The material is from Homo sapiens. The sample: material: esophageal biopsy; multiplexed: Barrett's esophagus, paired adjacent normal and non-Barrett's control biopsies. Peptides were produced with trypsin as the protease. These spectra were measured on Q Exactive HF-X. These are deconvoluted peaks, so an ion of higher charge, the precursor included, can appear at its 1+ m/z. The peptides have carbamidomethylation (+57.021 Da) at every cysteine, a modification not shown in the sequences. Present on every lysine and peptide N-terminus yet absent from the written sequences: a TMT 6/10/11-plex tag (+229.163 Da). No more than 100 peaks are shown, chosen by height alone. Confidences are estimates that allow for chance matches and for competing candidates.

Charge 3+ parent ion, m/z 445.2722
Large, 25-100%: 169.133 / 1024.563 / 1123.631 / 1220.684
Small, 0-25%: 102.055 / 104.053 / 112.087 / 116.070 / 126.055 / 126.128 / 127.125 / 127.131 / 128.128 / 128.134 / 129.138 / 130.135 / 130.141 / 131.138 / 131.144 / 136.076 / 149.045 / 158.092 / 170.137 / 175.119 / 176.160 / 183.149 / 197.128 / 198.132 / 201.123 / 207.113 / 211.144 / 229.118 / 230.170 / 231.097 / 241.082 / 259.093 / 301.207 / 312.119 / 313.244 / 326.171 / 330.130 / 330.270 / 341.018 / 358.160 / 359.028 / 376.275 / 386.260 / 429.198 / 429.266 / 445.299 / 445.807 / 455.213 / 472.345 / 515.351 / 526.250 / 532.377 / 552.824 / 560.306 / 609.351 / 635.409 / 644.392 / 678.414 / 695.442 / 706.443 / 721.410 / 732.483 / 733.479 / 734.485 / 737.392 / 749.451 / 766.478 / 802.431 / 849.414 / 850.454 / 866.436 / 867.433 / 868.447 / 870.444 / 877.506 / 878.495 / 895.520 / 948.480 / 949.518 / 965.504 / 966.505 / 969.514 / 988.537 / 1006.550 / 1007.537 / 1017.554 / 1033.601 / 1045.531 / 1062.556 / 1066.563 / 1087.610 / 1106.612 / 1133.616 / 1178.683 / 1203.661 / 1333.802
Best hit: AQMIEKR, 0.90
Molecular formula: C52[13C]8H106N14[15N]2O15S
Calculated monoisotopic mass: 1332.7953 Da
Share of listed intensity explained: 28%
Bond coverage: 5 of 6
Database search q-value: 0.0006
Taxon: Homo sapiens
Precursor neutral mass: 1332.795 Da
Order not shown by the fragments: I4-E5
Peak labels:
imm E 102.055
imm M 104.053
imm R-NH3 112.087
reporter 126.128
reporter 127.125
reporter 127.131
reporter 128.128
reporter 128.134
reporter 129.138
reporter 130.135
reporter 130.141
reporter 131.138
reporter 131.144
y1-NH3 158.092
y1 175.119
cleaved tag 230.170
b1 301.207
b2 429.266
y2-NH3 515.351
y2 532.377
b3 560.306
y3-NH3 644.392
b5 802.431
y6 1033.601
p 1333.802